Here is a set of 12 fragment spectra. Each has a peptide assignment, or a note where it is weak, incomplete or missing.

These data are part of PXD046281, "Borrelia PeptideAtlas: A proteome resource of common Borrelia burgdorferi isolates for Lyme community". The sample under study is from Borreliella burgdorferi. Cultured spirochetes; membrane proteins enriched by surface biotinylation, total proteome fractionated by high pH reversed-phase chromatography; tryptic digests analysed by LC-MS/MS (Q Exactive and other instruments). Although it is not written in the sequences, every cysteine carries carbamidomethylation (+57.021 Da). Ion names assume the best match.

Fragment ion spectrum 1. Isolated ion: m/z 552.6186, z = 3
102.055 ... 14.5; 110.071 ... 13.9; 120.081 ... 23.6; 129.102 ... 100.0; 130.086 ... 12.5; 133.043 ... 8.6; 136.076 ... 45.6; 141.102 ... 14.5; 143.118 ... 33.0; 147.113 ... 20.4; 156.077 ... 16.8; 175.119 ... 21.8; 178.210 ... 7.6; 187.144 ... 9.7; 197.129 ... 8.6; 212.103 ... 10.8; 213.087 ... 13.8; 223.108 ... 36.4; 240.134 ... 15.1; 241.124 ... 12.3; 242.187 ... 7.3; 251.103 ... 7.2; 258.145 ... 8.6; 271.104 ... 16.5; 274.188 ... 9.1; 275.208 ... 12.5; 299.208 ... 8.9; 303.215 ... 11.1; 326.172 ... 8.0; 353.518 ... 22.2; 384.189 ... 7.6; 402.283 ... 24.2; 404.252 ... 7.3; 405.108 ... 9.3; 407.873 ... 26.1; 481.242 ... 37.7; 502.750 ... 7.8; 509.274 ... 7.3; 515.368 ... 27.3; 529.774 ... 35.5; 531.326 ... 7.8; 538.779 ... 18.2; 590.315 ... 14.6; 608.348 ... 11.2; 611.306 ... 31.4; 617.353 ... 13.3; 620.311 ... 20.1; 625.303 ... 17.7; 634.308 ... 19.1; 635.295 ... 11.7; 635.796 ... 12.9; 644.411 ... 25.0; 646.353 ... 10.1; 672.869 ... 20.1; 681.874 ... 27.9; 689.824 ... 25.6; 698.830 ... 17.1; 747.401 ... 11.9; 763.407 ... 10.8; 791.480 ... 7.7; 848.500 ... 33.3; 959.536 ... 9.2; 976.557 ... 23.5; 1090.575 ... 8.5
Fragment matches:
m/z 102.055: a1
m/z 120.081: F immonium
m/z 136.076: Y immonium
m/z 175.119: y1
m/z 303.215: y2
m/z 402.283: y3
m/z 509.274: y12^3
m/z 515.368: y4
m/z 608.348: y10-H2O^2
m/z 617.353: y10^2
m/z 644.411: y5
m/z 672.869: y11-H2O^2
m/z 681.874: y11^2
m/z 763.407: y12^2
m/z 791.480: y6
m/z 848.500: y7
m/z 959.536: y8-NH3
m/z 976.557: y8
Best match: (ac)-SYEEKQGFEIVKR isolated at M+1 [99%]
Precursor neutral mass: 1654.834 Da (M+1 peak)

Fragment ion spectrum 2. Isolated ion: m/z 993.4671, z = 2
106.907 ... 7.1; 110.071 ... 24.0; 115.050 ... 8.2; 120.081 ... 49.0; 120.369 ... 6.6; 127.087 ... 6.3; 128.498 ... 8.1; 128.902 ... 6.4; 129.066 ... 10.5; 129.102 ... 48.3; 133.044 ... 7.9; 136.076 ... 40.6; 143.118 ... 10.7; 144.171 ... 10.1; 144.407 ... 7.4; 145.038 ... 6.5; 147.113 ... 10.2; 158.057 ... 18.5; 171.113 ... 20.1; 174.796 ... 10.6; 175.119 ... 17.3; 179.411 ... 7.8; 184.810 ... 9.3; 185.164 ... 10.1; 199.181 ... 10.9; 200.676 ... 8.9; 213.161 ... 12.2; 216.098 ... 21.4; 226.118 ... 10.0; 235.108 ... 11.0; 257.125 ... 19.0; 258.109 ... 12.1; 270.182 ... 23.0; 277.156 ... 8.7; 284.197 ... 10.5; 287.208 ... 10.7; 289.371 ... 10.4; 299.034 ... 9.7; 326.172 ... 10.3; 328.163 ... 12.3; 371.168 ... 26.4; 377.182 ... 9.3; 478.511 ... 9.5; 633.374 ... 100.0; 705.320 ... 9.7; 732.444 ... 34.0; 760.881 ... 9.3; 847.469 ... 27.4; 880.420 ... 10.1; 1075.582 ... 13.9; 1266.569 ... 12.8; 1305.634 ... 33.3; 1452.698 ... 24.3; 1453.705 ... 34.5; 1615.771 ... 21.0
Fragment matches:
m/z 120.081: F immonium
m/z 136.076: Y immonium
m/z 175.119: y1
m/z 377.182: internal VNY
m/z 633.374: y5
m/z 732.444: y6
m/z 847.469: y7
m/z 1075.582: y9
m/z 1305.634: y11
m/z 1452.698: y12
m/z 1453.705: y12 M+1
m/z 1615.771: y13
Best match: (ac)-N(deam)VNYFDDDIDVPTFLR [60%]; or (ac)-NVN(deam)YFDDDIDVPTFLR [25%]; or (ac)-NVNYFDDDIDVPTFLR isolated at M+1 [15%]
Precursor neutral mass: 1984.920 Da

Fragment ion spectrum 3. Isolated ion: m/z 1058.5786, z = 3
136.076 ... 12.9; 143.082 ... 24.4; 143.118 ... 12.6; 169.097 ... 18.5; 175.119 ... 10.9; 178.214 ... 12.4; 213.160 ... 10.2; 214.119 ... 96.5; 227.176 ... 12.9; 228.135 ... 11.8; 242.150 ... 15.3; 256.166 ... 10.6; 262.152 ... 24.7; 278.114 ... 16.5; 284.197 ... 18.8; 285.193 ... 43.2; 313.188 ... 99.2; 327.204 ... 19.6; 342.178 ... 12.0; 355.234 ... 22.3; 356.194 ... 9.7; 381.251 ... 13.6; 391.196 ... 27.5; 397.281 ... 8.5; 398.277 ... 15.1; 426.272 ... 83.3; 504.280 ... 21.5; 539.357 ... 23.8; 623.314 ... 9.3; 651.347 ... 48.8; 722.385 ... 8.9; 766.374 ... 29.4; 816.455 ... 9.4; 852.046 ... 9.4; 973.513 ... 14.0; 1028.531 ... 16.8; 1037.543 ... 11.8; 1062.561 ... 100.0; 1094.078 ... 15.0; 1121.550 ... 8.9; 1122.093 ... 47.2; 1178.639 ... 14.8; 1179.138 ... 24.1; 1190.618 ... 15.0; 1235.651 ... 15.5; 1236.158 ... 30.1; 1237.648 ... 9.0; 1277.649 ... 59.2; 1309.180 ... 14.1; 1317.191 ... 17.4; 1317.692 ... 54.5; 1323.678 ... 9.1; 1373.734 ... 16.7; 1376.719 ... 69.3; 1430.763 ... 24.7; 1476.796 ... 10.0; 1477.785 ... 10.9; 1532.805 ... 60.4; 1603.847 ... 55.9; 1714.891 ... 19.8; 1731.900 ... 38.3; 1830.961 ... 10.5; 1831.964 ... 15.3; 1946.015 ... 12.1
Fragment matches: nothing assigned
Best match: no reliable match
Precursor neutral mass: 3172.714 Da

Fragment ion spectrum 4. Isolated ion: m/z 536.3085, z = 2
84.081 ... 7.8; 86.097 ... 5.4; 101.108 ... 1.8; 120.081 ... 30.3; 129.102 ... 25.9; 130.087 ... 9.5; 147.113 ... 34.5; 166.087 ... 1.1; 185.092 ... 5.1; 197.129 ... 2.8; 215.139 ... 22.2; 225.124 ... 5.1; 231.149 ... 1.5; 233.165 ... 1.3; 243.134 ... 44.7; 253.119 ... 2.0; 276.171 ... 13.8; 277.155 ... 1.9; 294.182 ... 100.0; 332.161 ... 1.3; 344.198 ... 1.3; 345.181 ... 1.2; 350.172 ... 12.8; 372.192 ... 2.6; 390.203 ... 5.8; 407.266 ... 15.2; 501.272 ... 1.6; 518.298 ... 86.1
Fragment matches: nothing assigned
Best match: unidentified
Precursor neutral mass: 1070.602 Da

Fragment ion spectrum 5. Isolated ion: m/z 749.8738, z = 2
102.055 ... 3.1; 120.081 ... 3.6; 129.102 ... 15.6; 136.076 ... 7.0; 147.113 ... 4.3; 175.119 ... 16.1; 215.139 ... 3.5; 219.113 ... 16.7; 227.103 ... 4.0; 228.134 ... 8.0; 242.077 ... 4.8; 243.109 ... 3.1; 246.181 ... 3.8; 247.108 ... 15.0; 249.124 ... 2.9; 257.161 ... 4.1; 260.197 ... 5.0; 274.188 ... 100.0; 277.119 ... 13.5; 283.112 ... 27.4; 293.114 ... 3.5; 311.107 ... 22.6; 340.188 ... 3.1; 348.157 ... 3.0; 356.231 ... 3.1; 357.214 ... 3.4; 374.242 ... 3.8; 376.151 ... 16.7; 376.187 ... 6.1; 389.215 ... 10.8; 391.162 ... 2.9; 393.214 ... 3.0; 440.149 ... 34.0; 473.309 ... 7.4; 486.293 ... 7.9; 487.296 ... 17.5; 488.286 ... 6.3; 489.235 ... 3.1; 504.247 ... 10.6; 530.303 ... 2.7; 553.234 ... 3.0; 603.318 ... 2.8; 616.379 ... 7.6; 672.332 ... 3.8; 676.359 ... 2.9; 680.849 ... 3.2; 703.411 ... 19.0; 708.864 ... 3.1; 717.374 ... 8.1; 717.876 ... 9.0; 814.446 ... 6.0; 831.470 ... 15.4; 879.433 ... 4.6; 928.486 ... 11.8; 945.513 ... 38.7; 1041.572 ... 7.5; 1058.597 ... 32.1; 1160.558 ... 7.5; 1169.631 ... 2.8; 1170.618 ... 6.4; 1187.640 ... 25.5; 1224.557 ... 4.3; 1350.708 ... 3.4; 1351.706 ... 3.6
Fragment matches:
m/z 102.055: E immonium
m/z 136.076: Y immonium
m/z 175.119: y1
m/z 228.134: internal LN
m/z 243.109: internal NQ
m/z 247.108: b2-CH4SO
m/z 257.161: y2-NH3
m/z 274.188: y2
m/z 283.112: a2
m/z 293.114: internal YE
m/z 311.107: b2
m/z 376.151: b3-CH4SO
m/z 389.215: y3
m/z 440.149: b3
m/z 488.286: y4
m/z 489.235: b4-CH4SO
m/z 553.234: b4
m/z 616.379: y5
m/z 703.411: y6
m/z 717.374: precursor-CH4SO^2
m/z 717.876: precursor-CH4SO^2 M+1
m/z 814.446: y7-NH3
m/z 831.470: y7
m/z 928.486: y8-NH3
m/z 945.513: y8
m/z 1041.572: y9-NH3
m/z 1058.597: y9
m/z 1160.558: b10-CH4SO
m/z 1169.631: y10-H2O
m/z 1170.618: y10-NH3
m/z 1187.640: y10
m/z 1224.557: b10
m/z 1350.708: y11
m/z 1351.706: y11 M+1
Best match: M(ox)YELNQSKVDVR isolated at M+1 [99%]
Precursor neutral mass: 1497.733 Da (M+1 peak)

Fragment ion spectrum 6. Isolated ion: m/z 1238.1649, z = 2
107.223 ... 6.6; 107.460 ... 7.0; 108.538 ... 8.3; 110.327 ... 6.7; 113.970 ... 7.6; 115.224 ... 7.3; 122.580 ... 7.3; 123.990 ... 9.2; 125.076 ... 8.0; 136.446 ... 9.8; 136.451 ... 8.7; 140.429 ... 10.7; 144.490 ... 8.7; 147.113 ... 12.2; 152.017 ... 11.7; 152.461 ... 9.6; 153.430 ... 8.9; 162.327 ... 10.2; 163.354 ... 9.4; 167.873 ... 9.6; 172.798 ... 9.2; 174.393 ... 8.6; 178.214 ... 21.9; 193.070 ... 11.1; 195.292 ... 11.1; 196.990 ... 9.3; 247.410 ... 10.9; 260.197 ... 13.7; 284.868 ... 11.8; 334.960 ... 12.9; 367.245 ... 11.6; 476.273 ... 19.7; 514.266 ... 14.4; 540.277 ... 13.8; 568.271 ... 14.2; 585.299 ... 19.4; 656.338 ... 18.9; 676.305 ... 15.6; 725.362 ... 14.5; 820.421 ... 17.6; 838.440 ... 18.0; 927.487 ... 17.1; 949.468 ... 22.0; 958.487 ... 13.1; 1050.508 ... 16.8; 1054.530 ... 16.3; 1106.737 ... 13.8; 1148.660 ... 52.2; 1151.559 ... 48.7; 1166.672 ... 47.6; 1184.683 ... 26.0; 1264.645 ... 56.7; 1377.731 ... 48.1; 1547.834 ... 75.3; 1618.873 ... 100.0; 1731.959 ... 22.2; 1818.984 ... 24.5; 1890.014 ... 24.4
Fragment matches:
m/z 147.113: y1
m/z 260.197: y2
m/z 476.273: y4
m/z 514.266: b5
m/z 568.271: b6-NH3
m/z 585.299: b6
m/z 656.338: b7
m/z 725.362: b8-H2O
m/z 820.421: y7
m/z 838.440: b9-H2O
m/z 927.487: b10
m/z 949.468: y8
m/z 1050.508: y9
m/z 1151.559: y10
m/z 1264.645: y11
m/z 1377.731: y12
m/z 1547.834: y14
m/z 1618.873: y15
m/z 1731.959: y16
m/z 1818.984: y17
m/z 1890.014: y18
Best match: SALQNAASIAGLLLTTECAITDIK isolated at M+1 [99%]
Precursor neutral mass: 2474.315 Da (M+1 peak)

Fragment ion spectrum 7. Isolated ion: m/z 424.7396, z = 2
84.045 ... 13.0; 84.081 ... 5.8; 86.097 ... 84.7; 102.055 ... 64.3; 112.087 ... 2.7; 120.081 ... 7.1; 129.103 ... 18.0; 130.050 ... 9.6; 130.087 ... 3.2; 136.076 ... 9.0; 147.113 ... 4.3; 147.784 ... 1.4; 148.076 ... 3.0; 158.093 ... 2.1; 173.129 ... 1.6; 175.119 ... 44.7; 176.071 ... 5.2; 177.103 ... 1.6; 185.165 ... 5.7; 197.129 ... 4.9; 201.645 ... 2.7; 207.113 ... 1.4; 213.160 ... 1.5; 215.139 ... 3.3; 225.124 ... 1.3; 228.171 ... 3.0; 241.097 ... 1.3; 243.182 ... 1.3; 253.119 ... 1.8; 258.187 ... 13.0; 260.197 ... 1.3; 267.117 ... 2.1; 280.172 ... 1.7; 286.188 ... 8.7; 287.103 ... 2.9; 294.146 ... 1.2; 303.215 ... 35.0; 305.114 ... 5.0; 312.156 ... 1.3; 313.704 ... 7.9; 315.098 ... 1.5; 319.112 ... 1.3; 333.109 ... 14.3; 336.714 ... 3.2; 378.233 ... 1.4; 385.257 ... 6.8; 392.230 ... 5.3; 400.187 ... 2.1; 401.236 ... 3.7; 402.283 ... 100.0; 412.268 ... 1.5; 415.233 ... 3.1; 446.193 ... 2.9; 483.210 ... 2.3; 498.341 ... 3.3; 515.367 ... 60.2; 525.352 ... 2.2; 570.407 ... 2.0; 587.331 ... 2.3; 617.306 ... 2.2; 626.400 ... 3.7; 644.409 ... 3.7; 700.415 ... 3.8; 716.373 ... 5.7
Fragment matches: nothing assigned
Best match: no confident match
Precursor neutral mass: 847.465 Da

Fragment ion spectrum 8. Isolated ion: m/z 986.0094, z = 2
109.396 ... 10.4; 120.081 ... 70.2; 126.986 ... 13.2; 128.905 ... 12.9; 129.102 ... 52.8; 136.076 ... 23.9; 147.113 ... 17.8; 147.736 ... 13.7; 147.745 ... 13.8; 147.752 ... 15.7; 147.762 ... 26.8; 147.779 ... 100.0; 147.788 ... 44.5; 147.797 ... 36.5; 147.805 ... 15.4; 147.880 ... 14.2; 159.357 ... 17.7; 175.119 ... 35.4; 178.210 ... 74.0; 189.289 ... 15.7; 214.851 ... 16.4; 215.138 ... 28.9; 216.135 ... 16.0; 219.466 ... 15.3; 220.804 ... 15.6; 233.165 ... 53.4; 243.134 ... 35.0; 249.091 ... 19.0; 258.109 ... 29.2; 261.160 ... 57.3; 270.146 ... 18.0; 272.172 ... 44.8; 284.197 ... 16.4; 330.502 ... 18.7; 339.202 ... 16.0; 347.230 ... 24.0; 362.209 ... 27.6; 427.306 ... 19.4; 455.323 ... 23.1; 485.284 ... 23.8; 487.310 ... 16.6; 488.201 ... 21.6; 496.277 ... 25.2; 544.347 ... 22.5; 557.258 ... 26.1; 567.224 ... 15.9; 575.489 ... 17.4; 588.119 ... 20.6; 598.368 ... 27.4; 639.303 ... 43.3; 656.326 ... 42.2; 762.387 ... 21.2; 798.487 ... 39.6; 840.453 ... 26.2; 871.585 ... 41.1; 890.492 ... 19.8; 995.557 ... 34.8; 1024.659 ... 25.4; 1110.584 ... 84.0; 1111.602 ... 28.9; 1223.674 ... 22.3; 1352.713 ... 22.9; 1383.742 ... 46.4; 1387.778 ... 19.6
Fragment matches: nothing assigned
Best match: none found
Precursor neutral mass: 1970.004 Da

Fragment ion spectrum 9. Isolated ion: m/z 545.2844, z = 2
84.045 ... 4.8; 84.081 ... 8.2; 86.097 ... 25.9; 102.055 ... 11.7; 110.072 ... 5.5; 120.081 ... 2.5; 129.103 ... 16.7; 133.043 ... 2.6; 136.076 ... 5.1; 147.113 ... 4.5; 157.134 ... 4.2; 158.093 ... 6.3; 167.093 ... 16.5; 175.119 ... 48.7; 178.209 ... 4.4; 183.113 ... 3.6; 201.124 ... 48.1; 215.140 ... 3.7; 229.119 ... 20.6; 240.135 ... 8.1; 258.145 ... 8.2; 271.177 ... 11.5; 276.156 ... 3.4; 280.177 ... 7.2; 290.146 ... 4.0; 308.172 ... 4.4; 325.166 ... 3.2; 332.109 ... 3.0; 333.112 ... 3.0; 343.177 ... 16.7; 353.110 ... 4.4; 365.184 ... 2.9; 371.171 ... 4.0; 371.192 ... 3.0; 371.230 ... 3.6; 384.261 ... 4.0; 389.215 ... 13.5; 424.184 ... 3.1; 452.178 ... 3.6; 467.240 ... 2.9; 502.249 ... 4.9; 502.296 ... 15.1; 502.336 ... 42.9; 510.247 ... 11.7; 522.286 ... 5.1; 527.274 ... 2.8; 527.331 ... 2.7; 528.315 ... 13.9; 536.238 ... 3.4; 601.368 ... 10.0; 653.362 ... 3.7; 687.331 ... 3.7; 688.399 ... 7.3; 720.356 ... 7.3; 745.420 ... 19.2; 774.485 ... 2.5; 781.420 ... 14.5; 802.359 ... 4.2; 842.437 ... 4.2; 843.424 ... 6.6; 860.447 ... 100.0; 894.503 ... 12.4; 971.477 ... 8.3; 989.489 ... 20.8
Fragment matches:
m/z 84.045: E-H2O immonium
m/z 86.097: L/I immonium
m/z 102.055: E immonium
m/z 158.093: y1-NH3
m/z 175.119: y1
m/z 201.124: a2
m/z 229.119: b2
m/z 290.146: y2
m/z 389.215: y3
m/z 502.296: y4
m/z 601.368: y5
m/z 688.399: y6
m/z 745.420: y7
m/z 842.437: y8-H2O
m/z 843.424: y8-NH3
m/z 860.447: y8
m/z 971.477: y9-H2O
m/z 989.489: y9
Best match: VEN(deam)GSVIVDR isolated at M+1 [99%]
Precursor neutral mass: 1088.554 Da (M+1 peak)

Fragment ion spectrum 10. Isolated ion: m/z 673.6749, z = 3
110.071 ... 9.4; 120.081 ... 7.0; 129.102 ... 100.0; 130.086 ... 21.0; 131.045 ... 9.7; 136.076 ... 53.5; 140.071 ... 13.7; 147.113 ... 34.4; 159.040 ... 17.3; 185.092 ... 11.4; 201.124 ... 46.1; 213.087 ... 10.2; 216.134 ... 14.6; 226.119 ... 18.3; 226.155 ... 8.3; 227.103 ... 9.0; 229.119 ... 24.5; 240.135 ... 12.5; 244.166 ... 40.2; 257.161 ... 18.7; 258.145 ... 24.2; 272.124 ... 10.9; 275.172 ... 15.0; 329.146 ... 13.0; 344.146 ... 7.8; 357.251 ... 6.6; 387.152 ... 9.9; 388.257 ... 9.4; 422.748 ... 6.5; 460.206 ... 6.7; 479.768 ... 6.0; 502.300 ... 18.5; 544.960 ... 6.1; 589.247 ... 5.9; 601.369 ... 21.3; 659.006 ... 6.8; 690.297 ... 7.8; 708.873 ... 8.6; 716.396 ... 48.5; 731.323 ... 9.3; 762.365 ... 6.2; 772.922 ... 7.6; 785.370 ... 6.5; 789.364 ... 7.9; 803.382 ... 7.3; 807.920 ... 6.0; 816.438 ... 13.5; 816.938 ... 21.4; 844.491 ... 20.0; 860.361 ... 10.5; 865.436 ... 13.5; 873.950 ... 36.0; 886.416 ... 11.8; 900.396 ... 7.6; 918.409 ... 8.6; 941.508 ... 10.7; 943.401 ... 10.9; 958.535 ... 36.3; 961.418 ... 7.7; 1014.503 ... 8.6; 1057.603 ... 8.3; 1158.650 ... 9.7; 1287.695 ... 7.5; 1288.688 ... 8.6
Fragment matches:
m/z 129.102: y1-H2O
m/z 130.086: y1-NH3
m/z 147.113: y1
m/z 257.161: y2-H2O
m/z 258.145: y2-NH3
m/z 275.172: y2
m/z 329.146: internal DVN
m/z 388.257: y3
m/z 422.748: y7^2
m/z 460.206: internal DSKE
m/z 479.768: y8^2
m/z 502.300: y4
m/z 601.369: y5
m/z 708.873: y12^2
m/z 716.396: y6
m/z 772.922: y13^2
m/z 807.920: y14-NH3^2
m/z 816.438: y14^2
m/z 816.938: y14^2 M+1
m/z 844.491: y7
m/z 865.436: y15-NH3^2
m/z 873.950: y15^2
m/z 941.508: y8-NH3
m/z 958.535: y8
m/z 1057.603: y9
m/z 1158.650: y10
m/z 1287.695: y11
m/z 1288.688: y11 M+1
Best match: (ac)-DIDSKEETVNKDVNLQK isolated at M+2 [99%]
Precursor neutral mass: 2018.003 Da (M+2 peak)

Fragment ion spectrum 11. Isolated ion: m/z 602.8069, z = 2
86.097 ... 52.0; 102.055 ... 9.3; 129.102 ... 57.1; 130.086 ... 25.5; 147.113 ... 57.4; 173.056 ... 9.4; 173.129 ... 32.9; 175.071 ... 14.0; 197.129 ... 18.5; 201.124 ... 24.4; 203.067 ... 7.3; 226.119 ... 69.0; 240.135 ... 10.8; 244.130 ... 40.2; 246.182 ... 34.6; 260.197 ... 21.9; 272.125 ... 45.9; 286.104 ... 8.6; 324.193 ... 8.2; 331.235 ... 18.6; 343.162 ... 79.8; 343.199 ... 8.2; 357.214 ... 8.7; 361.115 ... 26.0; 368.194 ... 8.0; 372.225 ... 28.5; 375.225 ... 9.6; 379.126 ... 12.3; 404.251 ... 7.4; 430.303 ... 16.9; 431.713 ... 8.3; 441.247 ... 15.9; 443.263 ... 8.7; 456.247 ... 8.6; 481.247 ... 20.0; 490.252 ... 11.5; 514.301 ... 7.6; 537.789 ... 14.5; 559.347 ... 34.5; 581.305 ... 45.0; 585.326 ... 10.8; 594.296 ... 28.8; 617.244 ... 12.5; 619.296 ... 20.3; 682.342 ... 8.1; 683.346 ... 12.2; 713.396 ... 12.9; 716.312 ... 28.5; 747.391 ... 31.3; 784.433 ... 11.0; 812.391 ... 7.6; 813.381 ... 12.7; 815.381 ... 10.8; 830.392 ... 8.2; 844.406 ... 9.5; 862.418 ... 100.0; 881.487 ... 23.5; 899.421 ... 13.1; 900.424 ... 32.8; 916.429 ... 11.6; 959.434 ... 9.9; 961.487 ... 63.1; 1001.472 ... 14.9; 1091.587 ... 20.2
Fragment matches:
m/z 86.097: L/I immonium
m/z 102.055: a1
m/z 129.102: y1-H2O
m/z 130.086: y1-NH3
m/z 147.113: y1
m/z 246.182: y2
m/z 324.193: b3-H2O
m/z 343.199: internal VDK
m/z 357.214: y3-H2O
m/z 375.225: y3
m/z 431.713: y7^2
m/z 481.247: y8^2
m/z 490.252: y4
m/z 537.789: y9^2
m/z 585.326: b5
m/z 619.296: y5
m/z 747.391: y6
m/z 844.406: y7-H2O
m/z 862.418: y7
m/z 961.487: y8
Best match: (ac)-SLVDKEDEVK isolated at M+1 [90%]
Precursor neutral mass: 1203.599 Da (M+1 peak)

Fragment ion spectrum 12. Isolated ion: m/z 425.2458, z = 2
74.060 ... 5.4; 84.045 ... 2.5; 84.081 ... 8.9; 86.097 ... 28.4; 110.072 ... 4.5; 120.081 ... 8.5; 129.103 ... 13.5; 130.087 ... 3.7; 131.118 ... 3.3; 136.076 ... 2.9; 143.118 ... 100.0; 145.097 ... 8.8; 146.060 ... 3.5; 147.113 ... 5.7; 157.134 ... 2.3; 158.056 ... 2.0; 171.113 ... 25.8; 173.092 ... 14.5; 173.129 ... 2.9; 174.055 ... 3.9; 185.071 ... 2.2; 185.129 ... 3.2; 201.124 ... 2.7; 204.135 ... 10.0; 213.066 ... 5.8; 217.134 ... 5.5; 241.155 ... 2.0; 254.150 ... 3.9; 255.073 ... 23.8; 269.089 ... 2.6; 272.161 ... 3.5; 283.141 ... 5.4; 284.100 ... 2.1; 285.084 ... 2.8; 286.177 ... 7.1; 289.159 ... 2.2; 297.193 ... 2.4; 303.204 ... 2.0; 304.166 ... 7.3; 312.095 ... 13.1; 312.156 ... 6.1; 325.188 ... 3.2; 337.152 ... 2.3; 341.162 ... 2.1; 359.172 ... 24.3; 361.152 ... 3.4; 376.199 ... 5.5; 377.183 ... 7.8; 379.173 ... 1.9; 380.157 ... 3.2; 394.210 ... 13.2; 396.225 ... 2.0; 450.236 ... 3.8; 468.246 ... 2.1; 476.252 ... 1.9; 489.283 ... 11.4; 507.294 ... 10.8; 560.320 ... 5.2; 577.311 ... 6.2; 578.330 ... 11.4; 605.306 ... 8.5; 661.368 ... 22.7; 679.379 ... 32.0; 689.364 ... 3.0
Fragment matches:
m/z 74.060: T immonium
m/z 84.081: K-NH3 immonium
m/z 120.081: F immonium
m/z 143.118: a1
m/z 145.097: internal TA-CO
m/z 171.113: b1
m/z 173.092: internal TA
m/z 254.150: y4^2
m/z 272.161: b2
m/z 325.188: b3-H2O
m/z 489.283: y4-H2O
m/z 507.294: y4
m/z 578.330: y5
m/z 661.368: y6-H2O
m/z 679.379: y6
Best match: (ac)-KTAKNVF [95%]
Precursor neutral mass: 848.477 Da